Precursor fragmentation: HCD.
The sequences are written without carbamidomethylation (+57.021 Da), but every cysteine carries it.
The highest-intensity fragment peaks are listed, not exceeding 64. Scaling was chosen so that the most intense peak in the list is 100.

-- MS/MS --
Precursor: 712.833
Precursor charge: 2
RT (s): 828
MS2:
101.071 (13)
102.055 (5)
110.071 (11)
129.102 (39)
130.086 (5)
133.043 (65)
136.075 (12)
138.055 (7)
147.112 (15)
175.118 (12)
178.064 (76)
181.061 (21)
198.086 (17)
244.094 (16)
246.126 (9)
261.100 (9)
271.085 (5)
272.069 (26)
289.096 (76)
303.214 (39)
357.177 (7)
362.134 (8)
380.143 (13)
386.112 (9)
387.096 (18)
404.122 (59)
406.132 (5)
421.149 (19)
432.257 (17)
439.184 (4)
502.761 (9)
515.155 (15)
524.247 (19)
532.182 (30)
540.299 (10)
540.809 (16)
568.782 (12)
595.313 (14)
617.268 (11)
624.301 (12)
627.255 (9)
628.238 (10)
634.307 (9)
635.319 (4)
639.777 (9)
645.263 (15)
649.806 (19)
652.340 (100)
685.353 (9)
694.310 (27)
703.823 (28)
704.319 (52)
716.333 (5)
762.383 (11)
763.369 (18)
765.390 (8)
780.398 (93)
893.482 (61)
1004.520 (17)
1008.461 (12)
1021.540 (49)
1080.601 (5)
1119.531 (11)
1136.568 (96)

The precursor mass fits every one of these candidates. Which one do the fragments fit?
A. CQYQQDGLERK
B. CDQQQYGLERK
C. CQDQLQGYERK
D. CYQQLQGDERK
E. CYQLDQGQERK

Best fit: C
b and y ions matched to peaks: 7 for A, 8 for B, 15 for C, 4 for D and 4 for E.

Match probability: 99%
Ions assigned: {"101.071": "imm(Q)", "102.055": "imm(E)", "129.102": "y1-H2O", "130.086": "y1-NH3", "133.043": "a1", "136.075": "imm(Y)", "147.112": "y1", "244.094": "internal QD", "261.100": "a2", "271.085": "b2-H2O", "272.069": "b2-NH3", "289.096": "b2", "303.214": "y2", "357.177": "internal DQL", "386.112": "b3-H2O", "387.096": "b3-NH3", "404.122": "b3", "432.257": "y3", "502.761": "y8-NH3(2+)", "515.155": "b4-NH3", "532.182": "b4", "568.782": "y9(2+)", "595.313": "y4", "617.268": "a5", "624.301": "y10-NH3(2+)", "627.255": "b5-H2O", "628.238": "b5-NH3", "635.319": "y5-NH3", "639.777": "b10(2+)", "645.263": "b5", "652.340": "y5", "703.823": "precursor-H2O(2+)", "704.319": "precursor-NH3(2+)", "762.383": "y6-H2O", "763.369": "y6-NH3", "780.398": "y6", "893.482": "y7", "1004.520": "y8-NH3", "1021.540": "y8", "1119.531": "y9-NH3", "1136.568": "y9"}